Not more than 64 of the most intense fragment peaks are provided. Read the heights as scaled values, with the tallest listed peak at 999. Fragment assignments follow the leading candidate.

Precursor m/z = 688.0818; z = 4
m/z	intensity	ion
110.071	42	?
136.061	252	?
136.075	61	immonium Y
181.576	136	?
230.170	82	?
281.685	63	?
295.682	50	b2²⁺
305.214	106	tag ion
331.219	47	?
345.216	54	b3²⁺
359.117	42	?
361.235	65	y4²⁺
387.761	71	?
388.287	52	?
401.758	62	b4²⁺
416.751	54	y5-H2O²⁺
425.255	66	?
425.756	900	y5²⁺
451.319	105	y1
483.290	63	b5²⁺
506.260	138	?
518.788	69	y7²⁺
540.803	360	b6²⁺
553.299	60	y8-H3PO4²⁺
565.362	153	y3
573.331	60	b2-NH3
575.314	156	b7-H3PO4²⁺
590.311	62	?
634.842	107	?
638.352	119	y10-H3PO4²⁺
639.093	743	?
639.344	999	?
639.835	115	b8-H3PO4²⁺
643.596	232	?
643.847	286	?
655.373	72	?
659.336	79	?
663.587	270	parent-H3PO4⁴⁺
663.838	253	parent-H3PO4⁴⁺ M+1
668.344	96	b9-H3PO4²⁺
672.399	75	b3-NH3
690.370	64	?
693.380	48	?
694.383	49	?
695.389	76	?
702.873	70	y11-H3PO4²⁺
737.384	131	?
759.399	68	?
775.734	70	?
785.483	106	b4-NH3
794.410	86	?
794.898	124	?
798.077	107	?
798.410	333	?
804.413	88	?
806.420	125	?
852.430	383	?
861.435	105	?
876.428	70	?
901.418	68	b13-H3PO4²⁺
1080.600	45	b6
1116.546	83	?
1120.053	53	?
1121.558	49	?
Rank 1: [+304.2071]-REVLYDS[+79.9663]EGLS[+79.9663]ADERGGK[+304.2071]
Match confidence: 0.99
Modified residues: a TMTpro tag on the N-terminus, phosphorylation on S7, phosphorylation on S11 and a TMTpro tag on K18; Molecular formula: C98[13C]14H185N27[15N]4O44P2; Error: -1.3 ppm; From protein: Splicing factor, arginine/serine-rich 19 (Scaf1, Q5U4C3); Protein positions: 685-702; Protein's organism: Mus musculus; Neutral mass: 2748.298 Da

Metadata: Sample source (organism): Mus musculus. Recorded for this sample: material: bone marrow-derived macrophages. Proteins were subjected to digestion with trypsin. MS instrument: Orbitrap Eclipse | fragmentation: HCD.